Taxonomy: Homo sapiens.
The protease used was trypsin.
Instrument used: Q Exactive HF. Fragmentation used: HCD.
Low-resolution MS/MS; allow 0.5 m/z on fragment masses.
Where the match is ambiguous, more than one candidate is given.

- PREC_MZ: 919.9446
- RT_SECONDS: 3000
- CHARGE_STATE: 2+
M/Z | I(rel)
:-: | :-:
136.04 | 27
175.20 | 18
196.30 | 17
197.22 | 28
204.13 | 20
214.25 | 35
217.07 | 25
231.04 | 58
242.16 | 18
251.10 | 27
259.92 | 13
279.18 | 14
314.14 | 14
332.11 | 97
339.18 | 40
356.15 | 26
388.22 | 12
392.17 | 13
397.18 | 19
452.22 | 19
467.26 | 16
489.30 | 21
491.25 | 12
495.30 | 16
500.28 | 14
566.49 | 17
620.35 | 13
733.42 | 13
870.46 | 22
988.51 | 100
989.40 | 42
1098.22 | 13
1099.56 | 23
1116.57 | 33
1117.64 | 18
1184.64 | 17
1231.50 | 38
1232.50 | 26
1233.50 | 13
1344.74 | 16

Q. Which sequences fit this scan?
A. QLNLDASVQHLEDGDGK
Confidence: confident

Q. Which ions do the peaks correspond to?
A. 204.13 y2, 214.25 a2, 242.16 b2, 339.18 b3-17, 356.15 b3, 452.22 b4-17, 491.25 y5, 566.49 b5-18, 620.35 y6, 733.42 y7, 870.46 y8, 1184.64 y11

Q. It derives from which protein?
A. tRNA-splicing endonuclease subunit Sen54 (TSEN54, Q7Z6J9), residues 183 to 199.